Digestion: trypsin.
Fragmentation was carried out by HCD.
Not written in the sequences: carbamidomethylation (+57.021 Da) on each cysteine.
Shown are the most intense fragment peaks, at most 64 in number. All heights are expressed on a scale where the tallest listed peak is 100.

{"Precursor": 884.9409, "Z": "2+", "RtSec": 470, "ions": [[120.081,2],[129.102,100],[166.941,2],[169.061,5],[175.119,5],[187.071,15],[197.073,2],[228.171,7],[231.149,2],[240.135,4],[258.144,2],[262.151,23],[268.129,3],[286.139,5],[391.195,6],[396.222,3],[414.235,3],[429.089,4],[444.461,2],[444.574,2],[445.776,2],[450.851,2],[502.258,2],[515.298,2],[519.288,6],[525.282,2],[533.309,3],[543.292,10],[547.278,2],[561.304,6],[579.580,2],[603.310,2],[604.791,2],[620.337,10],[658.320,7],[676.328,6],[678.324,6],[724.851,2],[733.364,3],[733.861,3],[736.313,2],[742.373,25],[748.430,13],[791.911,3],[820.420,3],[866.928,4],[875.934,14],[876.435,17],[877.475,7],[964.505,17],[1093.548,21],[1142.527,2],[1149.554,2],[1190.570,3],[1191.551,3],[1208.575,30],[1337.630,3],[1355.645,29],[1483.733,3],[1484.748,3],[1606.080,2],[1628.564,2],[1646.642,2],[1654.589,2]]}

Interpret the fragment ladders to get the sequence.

The precursor has m/z 884.9409 and charge 2+, which gives a neutral mass of 1767.867 Da.

Reading from the C-terminal end, the y series starts at water plus a proton (19.018):
y1 175.119: +156.101 = R
y2 262.151: +87.032 = S
y3 391.195: +129.044 = E
y4 519.288: +128.093 = K
y5 620.337: +101.049 = T
y6 748.430: +128.093 = K
y7 877.475: +129.045 = E
y8 964.505: +87.030 = S
y9 1093.548: +129.043 = E
y10 1208.575: +115.027 = D
y11 1355.645: +147.070 = F
y12 1483.733: +128.088 = K
Delta mass, final y ion to intact peptide (MH+): 285.14 = a gap consistent with E + R, or V + W

Beginning at a proton (1.007), read the b ions from the N-terminus:
b 187.071: +186.064 = a gap consistent with W, or A + D, or E + G
b 286.139: +99.068 = V
b 414.235: +128.096 = K
b 561.304: +147.069 = F
b 676.328: +115.024 = D

The steps fix [gap 186.064]VKFDESEKTKESR, where a mass stands for residues that they leave open.

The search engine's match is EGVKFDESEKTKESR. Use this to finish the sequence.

186.064 Da is EG, whose residues add up to 186.064.
Calculated mass 1767.864 Da; observed 1767.867 Da.

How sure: 99%
Assigned peaks: imm. F 120.081, b2-H2O 169.061, y1 175.119, b2 187.071, internal VK 228.171, a3 258.144, y2 262.151, b3-H2O 268.129, b3 286.139, y3 391.195, b4-H2O 396.222, b4 414.235, y4-NH3 502.258, y4 519.288, a5 533.309, b5-H2O 543.292, y9++ 547.278, b5 561.304, y5-NH3 603.310, y10++ 604.791, y5 620.337, b6-H2O 658.320, b6 676.328, y11++ 678.324, y12-H2O++ 733.364, y12-NH3++ 733.861, y12++ 742.373, y6 748.430, y13++ 791.911, y14++ 820.420, precursor-H2O++ 875.934, precursor-H2O++ isotope 876.435, y7 877.475, y8 964.505, y9 1093.548, y10-H2O 1190.570, y10-NH3 1191.551, y10 1208.575, y11-H2O 1337.630, y11 1355.645, y12 1483.733, y12 isotope 1484.748